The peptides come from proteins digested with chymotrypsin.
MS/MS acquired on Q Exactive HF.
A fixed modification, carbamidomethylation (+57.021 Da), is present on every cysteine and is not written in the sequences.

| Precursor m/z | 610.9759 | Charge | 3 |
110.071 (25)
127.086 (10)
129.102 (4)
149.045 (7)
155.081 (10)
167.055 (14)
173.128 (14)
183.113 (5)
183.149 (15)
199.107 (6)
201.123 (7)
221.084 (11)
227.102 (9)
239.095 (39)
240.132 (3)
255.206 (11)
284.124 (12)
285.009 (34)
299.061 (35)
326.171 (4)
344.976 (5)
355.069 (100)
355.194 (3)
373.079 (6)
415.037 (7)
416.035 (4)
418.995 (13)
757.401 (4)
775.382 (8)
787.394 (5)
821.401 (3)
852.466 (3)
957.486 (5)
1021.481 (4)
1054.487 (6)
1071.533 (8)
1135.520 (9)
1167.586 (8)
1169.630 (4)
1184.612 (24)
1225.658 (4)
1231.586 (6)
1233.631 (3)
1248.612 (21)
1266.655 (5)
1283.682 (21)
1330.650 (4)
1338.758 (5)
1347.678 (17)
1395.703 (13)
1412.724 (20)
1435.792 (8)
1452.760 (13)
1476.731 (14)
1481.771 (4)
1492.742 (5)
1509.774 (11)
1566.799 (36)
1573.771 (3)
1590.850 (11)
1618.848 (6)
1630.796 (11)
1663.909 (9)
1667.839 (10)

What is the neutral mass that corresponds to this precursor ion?
By the relation M = (m/z − 1.00728) × 3, M is 1829.906 Da.

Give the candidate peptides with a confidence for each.
VTGPEVINAESRAAM(ox)RN
Probability: 0.99

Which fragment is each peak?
{"a2": 173.128, "b2-H2O": 183.113, "b2": 201.123, "b3-H2O": 240.132, "b4": 355.194, "y7-CH4SO": 757.401, "y14++": 787.394, "y7": 821.401, "y9-CH4SO": 957.486, "y9": 1021.481, "y10-CH4SO": 1071.533, "y10": 1135.520, "y11-CH4SO": 1184.612, "y11-NH3": 1231.586, "y11": 1248.612, "y12-CH4SO": 1283.682, "y12-NH3": 1330.650, "y12": 1347.678, "b14": 1395.703, "y13-CH4SO": 1412.724, "y13": 1476.731, "y14-CH4SO": 1509.774, "y15-CH4SO": 1566.799, "y14": 1573.771, "y15": 1630.796, "y16-CH4SO": 1667.839}

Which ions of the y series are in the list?
y7, y9, y10, y11, y12, y13, y14 and y15.

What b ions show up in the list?
b2, b4 and b14.

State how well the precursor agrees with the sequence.
The calculated value is m/z 610.9757, and the resulting error is +0.3 ppm.